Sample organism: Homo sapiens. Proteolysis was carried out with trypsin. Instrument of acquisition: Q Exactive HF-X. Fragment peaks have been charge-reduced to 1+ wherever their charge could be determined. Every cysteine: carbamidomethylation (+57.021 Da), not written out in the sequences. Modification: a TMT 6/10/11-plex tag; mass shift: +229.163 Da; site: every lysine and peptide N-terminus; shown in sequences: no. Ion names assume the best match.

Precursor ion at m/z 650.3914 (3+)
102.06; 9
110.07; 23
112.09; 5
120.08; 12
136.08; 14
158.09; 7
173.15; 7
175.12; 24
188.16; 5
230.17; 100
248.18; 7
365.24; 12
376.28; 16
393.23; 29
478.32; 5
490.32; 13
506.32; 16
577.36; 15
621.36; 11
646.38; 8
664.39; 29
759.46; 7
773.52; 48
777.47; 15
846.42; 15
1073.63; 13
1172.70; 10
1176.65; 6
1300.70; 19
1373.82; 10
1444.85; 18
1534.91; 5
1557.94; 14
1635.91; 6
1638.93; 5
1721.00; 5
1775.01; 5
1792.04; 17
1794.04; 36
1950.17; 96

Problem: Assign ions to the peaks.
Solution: {"112.09": "imm. R-NH3", "136.08": "imm. Y", "158.09": "y1-NH3+", "175.12": "y1+", "230.17": "whole tag", "365.24": "a1+", "393.23": "b1+", "478.32": "a2+", "506.32": "b2+", "577.36": "b3+", "646.38": "b4-H2O+", "664.39": "b4+", "759.46": "b5-H2O+", "773.52": "y5+", "777.47": "b5+", "1073.63": "y8+", "1172.70": "y9+", "1176.65": "b9+"}

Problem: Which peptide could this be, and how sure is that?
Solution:
* YIASLVNADKLAGR (prob. 99%)